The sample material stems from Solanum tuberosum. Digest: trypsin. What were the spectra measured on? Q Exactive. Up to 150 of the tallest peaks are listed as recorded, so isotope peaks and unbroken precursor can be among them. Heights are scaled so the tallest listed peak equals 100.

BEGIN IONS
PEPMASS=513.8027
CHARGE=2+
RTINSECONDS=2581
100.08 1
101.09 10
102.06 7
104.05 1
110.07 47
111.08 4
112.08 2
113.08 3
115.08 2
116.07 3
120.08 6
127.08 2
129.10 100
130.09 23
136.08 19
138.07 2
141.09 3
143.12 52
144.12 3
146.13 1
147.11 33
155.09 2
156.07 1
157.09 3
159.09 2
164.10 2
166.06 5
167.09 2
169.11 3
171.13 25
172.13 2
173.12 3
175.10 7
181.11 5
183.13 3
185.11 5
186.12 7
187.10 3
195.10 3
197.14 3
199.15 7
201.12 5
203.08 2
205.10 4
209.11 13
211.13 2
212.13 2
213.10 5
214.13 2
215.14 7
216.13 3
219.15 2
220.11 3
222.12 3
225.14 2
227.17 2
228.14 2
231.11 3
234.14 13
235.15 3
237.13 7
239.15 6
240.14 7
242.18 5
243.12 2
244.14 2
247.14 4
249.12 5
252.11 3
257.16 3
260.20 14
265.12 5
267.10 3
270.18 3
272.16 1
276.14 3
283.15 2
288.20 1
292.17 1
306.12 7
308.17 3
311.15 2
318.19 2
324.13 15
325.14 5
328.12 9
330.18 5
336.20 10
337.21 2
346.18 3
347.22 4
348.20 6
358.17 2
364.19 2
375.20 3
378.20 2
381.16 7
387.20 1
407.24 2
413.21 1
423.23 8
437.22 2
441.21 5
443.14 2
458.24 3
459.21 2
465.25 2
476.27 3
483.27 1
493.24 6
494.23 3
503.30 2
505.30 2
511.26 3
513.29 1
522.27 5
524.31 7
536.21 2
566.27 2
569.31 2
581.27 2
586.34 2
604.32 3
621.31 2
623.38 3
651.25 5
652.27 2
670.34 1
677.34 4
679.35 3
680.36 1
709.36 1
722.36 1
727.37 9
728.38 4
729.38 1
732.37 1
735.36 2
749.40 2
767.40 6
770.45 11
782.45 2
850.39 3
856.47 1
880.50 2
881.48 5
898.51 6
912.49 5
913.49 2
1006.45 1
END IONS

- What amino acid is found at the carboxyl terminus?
  Lysine, written K.

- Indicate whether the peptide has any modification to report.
  Negative.

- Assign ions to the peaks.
  120.08 = Imm-F, 129.10 = y1-H2O+, 130.09 = y1-NH3+, 136.08 = Imm-Y, 239.15 = b2-H2O+, 240.14 = b2-NH3+, 257.16 = b2+, 260.20 = y2+, 375.20 = b6-H2O++, 387.20 = b3-NH3+, 503.30 = b4+, 505.30 = parent-NH3++, 524.31 = y4+, 586.34 = b5-H2O+, 623.38 = y5+, 749.40 = b6-H2O+, 767.40 = b6+, 770.45 = y6+, 880.50 = b7+, 881.48 = y7-NH3+, 898.51 = y7+

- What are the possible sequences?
  1. KQFVTYIK 99%